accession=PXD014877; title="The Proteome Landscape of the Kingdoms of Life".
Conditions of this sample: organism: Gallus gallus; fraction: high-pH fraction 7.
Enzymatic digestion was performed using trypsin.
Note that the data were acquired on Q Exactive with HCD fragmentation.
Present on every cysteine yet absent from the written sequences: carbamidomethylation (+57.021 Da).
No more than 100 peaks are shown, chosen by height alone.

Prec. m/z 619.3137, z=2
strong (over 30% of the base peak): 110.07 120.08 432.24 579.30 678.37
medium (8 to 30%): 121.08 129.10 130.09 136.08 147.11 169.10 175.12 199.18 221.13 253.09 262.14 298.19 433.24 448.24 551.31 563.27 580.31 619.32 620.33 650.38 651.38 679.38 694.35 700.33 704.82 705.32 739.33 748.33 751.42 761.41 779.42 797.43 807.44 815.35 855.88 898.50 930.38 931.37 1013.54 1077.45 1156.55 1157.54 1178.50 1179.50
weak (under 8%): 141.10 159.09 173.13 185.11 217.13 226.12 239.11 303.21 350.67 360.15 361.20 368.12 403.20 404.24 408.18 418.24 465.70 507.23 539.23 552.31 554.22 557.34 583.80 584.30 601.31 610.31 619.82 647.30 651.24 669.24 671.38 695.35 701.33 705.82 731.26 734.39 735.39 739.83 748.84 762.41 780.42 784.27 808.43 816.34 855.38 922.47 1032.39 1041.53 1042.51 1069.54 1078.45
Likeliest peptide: APFDLFEN[Deamidated]RK - 0.99
PTMs: deamidation on N8; Formula: C57H84N14O17; Error: -0.8 ppm; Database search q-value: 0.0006; Residues whose order the peaks leave open: F6-E7
Matched peaks: 147.11: y1 | 303.21: y2 | 418.24: y3 | 694.35: y5 | 807.44: y6 | 922.47: y7 | 1069.54: y8 | 583.80: y9²⁺ | 169.10: b2 | 129.10: y1-H2O | 130.09: y1-NH3 | 141.10: a2 | 610.31: p-H2O²⁺ | 619.32: p²⁺ | 360.15: PFD internal | 120.08: immonium F | 121.08: immonium F isotope | 584.30: y9²⁺ isotope | 619.82: p²⁺ isotope | 695.35: y5 isotope